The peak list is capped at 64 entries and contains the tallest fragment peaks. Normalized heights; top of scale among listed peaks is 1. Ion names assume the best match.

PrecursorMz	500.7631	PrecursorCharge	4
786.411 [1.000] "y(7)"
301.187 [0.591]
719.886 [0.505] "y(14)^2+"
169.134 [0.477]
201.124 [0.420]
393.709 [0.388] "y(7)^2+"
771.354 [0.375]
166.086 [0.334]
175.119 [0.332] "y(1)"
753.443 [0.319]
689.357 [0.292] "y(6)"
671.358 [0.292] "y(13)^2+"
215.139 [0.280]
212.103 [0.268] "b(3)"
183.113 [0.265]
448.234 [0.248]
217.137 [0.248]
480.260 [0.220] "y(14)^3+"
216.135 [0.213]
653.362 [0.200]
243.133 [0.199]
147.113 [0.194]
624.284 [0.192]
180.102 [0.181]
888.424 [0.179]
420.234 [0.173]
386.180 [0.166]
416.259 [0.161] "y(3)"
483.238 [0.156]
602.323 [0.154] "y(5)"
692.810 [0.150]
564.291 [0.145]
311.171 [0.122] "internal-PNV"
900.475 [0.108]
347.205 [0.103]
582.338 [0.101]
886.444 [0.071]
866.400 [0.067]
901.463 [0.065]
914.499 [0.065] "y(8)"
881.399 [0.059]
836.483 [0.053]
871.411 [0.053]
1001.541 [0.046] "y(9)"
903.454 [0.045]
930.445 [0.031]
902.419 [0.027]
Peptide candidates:
* GGPNVHPPAATSKPSADQIR (confidence 99%)
PTMs: none | Molecular formula: C85H138N28O28 | Theoretical neutral mass: 1999.0235 Da | Precursor mass error: -0.1 ppm | Backbone bonds with an ion: 10 of 19 | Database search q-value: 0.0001 | Protein match: PHD finger protein 3 (Phf3, B2RQG2) | Residues: 888-907 | Organism: Mus musculus | Neutral mass: 1999.023 Da | Residues the ladder does not order: G1-P3, N4-H6, P8-T11, A16-D17, Q18-I19

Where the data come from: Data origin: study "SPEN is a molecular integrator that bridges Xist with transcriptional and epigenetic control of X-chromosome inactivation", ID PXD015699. The origin of the sample is Mus musculus. Recorded for this sample: material: nuclear extract; extract: GFP-trap immunoprecipitate. For digestion, trypsin was used. The fragmentation method was HCD, and the measurements were made on Q Exactive HF-X.